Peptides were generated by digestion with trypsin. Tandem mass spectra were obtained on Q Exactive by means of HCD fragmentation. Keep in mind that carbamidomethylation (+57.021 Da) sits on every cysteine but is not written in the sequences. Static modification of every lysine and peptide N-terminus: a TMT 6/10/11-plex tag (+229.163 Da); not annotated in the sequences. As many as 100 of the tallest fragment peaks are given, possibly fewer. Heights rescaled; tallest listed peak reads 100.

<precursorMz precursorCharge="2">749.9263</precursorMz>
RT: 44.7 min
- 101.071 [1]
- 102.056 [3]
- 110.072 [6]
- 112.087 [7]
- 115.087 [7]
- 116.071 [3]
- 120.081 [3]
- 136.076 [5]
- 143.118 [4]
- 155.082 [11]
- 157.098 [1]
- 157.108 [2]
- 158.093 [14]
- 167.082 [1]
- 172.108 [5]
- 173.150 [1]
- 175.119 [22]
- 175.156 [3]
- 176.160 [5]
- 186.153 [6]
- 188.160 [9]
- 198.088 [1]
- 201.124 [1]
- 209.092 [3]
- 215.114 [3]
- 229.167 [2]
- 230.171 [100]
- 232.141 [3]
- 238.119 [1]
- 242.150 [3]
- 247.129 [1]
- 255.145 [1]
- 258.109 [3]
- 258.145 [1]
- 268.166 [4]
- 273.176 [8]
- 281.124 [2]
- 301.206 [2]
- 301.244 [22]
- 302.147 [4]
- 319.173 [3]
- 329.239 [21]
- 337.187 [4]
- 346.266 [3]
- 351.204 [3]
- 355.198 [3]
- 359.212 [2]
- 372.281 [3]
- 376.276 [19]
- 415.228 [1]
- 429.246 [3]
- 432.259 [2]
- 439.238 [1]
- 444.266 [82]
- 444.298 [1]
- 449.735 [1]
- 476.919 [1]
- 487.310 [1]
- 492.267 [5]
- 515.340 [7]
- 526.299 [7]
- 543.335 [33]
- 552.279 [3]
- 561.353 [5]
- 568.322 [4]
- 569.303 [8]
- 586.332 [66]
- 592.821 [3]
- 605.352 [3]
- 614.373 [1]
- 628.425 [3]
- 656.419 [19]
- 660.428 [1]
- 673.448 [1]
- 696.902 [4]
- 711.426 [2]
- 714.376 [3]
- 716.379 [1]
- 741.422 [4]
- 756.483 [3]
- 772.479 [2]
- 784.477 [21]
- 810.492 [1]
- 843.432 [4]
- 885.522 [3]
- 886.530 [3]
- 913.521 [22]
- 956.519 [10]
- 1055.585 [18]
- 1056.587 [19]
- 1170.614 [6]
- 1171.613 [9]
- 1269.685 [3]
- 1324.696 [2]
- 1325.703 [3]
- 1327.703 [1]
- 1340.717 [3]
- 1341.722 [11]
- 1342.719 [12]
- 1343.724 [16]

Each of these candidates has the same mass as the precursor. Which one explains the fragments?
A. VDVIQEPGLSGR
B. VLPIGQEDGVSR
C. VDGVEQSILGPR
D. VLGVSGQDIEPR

Select A (VDVIQEPGLSGR). Matched b and y fragment ions: 15 for A, 3 for B, 5 for C and 3 for D.

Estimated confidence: 99%
Fragment assignments:
101.071: imm Q
102.056: imm E
112.087: imm R-NH3
155.082: int. PG
157.108: y1-H2O
158.093: y1-NH3
175.119: y1
201.124: int. LS
215.114: y2-NH3
230.171: cleaved tag
232.141: y2
242.150: int. IQ
258.109: int. QE
258.145: int. GLS
268.166: int. PGL
301.244: a1
302.147: y3-NH3
319.173: y3
329.239: b1
355.198: int. PGLS
415.228: y4-NH3
432.259: y4
444.266: b2
515.340: a3
543.335: b3
568.322: y6-H2O
569.303: y6-NH3
586.332: y6
628.425: a4
656.419: b4
756.483: a5
784.477: b5
843.432: y8
885.522: a6
886.530: a6 isotope
913.521: b6
956.519: y9
1055.585: y10
1056.587: y10 isotope
1170.614: y11
1171.613: y11 isotope